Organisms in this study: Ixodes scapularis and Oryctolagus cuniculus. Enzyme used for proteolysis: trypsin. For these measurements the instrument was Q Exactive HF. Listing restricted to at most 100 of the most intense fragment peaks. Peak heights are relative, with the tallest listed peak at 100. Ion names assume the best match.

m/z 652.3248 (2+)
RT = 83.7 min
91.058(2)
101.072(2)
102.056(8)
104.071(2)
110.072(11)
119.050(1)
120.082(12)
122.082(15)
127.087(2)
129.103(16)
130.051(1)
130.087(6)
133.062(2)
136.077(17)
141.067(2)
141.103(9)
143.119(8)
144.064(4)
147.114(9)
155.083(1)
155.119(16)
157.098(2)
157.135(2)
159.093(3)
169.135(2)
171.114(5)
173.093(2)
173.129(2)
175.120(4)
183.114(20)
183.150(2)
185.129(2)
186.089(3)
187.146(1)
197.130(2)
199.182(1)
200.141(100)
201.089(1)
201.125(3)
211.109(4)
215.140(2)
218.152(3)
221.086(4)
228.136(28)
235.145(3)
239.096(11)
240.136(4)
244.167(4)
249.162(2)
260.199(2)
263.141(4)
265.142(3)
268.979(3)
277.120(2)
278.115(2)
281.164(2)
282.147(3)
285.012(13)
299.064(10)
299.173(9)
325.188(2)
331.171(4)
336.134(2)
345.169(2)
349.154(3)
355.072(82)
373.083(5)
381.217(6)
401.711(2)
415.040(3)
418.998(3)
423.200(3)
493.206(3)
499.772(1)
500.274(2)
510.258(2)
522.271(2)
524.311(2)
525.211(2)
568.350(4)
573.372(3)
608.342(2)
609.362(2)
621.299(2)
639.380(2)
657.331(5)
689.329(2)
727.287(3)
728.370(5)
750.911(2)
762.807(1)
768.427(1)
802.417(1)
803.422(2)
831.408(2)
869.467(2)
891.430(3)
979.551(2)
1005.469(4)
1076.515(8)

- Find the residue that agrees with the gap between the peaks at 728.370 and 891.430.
  Here the gap is 163.060, a match for tyrosine (Y) with its residue mass of 163.063.

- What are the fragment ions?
  147.114: y1, 218.152: y2, 381.217: y3, 510.258: y4, 657.331: y5, 728.370: y6, 891.430: y7, 1005.469: y8, 1076.515: y9, 228.136: b2, 299.173: b3, 129.103: y1-H2O, 130.087: y1-NH3, 201.125: y2-NH3, 211.109: b2-NH3, 281.164: b3-H2O, 282.147: b3-NH3, 200.141: a2, 349.154: ANY internal, 102.056: immonium E, 120.082: immonium F, 136.077: immonium Y

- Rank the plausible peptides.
  NIANYAFEYAK
Confidence: secure, 99%

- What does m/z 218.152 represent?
  The peak at m/z 218.152 belongs to y2, i.e. the last 2 residues (AK), charge 1+.

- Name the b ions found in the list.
  b2 and b3.

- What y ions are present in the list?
  y1, y2, y3, y4, y5, y6, y7, y8 and y9.